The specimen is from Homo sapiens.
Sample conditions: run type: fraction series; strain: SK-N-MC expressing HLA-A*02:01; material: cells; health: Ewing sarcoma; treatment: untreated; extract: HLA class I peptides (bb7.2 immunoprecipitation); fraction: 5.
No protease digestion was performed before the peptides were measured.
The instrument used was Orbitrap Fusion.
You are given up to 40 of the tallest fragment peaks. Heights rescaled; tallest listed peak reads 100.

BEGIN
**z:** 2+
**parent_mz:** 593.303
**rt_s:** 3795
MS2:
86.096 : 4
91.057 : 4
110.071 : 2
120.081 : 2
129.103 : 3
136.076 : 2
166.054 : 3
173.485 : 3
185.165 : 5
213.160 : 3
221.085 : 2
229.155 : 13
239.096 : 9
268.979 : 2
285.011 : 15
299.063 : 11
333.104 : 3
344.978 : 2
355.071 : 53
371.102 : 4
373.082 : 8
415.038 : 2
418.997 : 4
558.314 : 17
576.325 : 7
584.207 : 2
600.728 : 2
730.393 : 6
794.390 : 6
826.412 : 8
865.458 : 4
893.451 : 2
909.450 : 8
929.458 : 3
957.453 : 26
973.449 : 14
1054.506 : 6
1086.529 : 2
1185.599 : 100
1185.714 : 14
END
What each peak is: 1185.599 = p; 957.453 = b7; 973.449 = y7; 229.155 = y2; 909.450 = y7-CH4SO; 826.412 = y6; 794.390 = b6; 1054.506 = b8; 730.393 = b6-CH4SO; 185.165 = a2; 86.096 = L/I immonium; 213.160 = b2; 929.458 = a7; 893.451 = b7-CH4SO; 136.076 = Y immonium; 1086.529 = y8
ID: VLM[Oxidation]YRDYPL - 99%
Formula: C55H84N12O15S
Explained intensity: 54%
Cleavages seen: 6 of 8
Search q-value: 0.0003
Protein match: 2-oxoisovalerate dehydrogenase subunit alpha, mitochondrial (BCKDHA, P12694)
Observed mass: 1184.591 Da